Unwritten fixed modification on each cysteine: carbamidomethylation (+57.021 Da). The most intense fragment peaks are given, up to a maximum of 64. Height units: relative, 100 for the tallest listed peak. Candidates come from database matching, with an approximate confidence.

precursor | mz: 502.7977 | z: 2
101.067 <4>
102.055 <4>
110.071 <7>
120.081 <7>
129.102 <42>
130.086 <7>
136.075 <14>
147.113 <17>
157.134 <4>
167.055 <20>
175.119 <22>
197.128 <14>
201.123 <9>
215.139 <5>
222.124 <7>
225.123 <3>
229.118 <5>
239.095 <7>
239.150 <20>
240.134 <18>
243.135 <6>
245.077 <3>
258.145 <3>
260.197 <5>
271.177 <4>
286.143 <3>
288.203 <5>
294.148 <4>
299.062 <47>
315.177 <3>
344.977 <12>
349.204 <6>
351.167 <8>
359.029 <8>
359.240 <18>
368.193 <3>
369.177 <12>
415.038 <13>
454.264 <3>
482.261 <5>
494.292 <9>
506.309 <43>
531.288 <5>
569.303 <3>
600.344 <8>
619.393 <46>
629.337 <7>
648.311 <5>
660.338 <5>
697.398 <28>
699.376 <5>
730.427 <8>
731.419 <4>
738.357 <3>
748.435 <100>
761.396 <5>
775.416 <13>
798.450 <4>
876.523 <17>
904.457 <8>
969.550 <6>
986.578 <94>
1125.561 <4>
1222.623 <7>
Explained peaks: 102.06 E immonium; 120.08 F immonium; 175.12 y1+; 215.14 internal EL-CO; 225.12 internal EL-H2O; 239.15 b2-H2O+; 240.13 b2-NH3+; 243.14 internal EL; 258.15 internal KE; 271.18 y2-NH3+; 288.20 y2+; 359.24 y3+; 368.19 b3-H2O+; 369.18 b3-NH3+; 482.26 b4-NH3+; 506.31 y4+; 619.39 y5+; 699.38 b6-H2O+; 730.43 y6-H2O+; 748.44 y6+; 876.52 y7+
Proposed peptide: QKELFALR
Confidence: 99%
Runners-up: none in contention
Formula: C46H77N13O12 | Share of listed intensity explained: 42% | Backbone bonds with an ion: 7 of 7 | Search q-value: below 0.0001 | Residues the ladder does not order: none

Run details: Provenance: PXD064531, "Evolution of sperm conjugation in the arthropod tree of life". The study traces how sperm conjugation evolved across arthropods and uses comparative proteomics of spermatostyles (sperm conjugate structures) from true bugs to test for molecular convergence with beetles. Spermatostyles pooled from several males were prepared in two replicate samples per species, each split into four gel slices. Sample details: organism: Cuerna striata; material: spermatostyles (pooled from several males); extract: SDS-PAGE gel slice, in-gel tryptic digest; fraction: gel slice 2. Digestion enzyme: trypsin. The mass spectrometer used for acquisition was Orbitrap Fusion Lumos.